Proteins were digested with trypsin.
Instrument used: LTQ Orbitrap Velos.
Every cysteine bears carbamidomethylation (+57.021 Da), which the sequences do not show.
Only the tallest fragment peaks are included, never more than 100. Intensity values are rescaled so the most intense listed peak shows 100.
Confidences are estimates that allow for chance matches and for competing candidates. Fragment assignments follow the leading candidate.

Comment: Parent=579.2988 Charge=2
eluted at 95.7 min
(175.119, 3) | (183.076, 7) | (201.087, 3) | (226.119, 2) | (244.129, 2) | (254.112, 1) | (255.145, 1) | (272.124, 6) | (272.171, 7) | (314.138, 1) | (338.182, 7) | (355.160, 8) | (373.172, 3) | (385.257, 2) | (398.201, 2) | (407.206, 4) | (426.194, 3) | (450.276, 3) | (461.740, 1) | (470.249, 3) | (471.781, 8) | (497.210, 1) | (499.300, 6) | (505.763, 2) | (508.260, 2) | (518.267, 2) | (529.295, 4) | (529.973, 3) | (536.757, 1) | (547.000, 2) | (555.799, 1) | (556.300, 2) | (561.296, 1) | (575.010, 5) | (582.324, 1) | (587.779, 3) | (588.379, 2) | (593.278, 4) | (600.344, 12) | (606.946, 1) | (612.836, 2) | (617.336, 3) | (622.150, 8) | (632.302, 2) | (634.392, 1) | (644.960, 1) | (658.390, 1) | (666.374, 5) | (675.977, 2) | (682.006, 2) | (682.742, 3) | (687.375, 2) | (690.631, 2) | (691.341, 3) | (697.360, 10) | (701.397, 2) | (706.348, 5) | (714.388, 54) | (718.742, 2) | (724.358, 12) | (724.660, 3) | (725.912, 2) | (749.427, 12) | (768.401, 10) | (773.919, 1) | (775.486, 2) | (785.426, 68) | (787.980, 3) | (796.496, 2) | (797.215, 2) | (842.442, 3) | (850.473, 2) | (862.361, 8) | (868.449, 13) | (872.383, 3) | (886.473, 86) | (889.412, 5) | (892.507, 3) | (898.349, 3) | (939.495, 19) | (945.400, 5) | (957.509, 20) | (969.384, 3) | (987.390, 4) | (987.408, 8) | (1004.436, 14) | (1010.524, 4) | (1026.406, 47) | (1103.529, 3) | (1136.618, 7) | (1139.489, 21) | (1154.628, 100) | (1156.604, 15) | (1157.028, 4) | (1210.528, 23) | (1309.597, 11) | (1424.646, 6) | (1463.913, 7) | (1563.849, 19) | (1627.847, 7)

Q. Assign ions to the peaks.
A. 175.119 y1; 272.171 y2; 385.257 y3; 499.300 y4; 600.344 y5; 714.388 y6; 785.426 y7; 886.473 y8; 957.509 y9; 201.087 b2; 272.124 b3; 373.172 b4; 255.145 y2-NH3; 697.360 y6-NH3; 768.401 y7-NH3; 939.495 y9-H2O; 470.249 y9-H2O^2; 183.076 b2-H2O; 254.112 b3-H2O; 355.160 b4-H2O; 426.194 b5-H2O; 244.129 a3

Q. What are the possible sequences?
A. (+42.01)-SAATANTNLPR
Reliability: 99%

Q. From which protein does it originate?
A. UBC core domain-containing protein (LOC112287123, A9TIG8), residues 2 to 12.